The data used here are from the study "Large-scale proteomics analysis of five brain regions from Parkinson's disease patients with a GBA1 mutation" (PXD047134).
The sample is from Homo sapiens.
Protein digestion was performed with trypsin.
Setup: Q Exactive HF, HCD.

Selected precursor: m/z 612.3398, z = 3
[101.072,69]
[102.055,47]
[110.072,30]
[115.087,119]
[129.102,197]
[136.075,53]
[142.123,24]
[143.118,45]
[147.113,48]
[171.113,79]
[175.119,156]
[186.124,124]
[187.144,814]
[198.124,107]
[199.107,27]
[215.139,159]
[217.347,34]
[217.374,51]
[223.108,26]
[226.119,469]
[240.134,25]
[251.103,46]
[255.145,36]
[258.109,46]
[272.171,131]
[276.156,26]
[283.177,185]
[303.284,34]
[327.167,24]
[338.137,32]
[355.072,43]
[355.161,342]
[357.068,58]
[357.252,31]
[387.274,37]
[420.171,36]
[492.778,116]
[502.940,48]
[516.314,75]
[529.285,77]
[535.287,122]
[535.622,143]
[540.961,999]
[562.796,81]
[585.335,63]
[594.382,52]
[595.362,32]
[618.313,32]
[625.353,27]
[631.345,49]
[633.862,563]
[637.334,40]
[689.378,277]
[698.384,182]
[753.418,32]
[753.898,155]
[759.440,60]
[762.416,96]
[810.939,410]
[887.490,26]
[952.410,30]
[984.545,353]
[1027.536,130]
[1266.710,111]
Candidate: TLPQEPGKPQKDEVLR
ID confidence: almost certain, 99%
Also possible: none found
Chemical formula: C80H135N23O26
Calculated monoisotopic mass: 1833.9949 Da
Precursor error: +1.5 ppm
Intensity explained: 75%
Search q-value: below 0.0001
Protein: Microtubule-associated protein 1A (MAP1A, P78559)
Residues the ladder does not order: T1-L2, G7-K8, V14-L15
Fragment ions:
[101.072,69] imm. Q
[102.055,47] imm. E
[110.072,30] ?
[115.087,119] ?
[129.102,197] ?
[136.075,53] ?
[142.123,24] ?
[143.118,45] ?
[147.113,48] ?
[171.113,79] ?
[175.119,156] y1
[186.124,124] GK internal
[187.144,814] a2
[198.124,107] PQ-CO internal
[199.107,27] ?
[215.139,159] b2
[217.347,34] ?
[217.374,51] ?
[223.108,26] ?
[226.119,469] PQ internal
[240.134,25] ?
[251.103,46] ?
[255.145,36] ?
[258.109,46] QE internal
[272.171,131] ?
[276.156,26] ?
[283.177,185] PGK internal
[303.284,34] ?
[327.167,24] ?
[338.137,32] ?
[355.072,43] ?
[355.161,342] PQE internal
[357.068,58] ?
[357.252,31] ?
[387.274,37] y3
[420.171,36] ?
[492.778,116] y8²⁺
[502.940,48] ?
[516.314,75] y4
[529.285,77] ?
[535.287,122] ?
[535.622,143] ?
[540.961,999] y14³⁺
[562.796,81] ?
[585.335,63] y10²⁺
[594.382,52] ?
[595.362,32] ?
[618.313,32] ?
[625.353,27] y11-NH3²⁺
[631.345,49] y5
[633.862,563] y11²⁺
[637.334,40] PQEPGK internal
[689.378,277] y12-H2O²⁺
[698.384,182] y12²⁺
[753.418,32] ?
[753.898,155] y13-NH3²⁺
[759.440,60] y6
[762.416,96] y13²⁺
[810.939,410] y14²⁺
[887.490,26] y7
[952.410,30] ?
[984.545,353] y8
[1027.536,130] ?
[1266.710,111] y11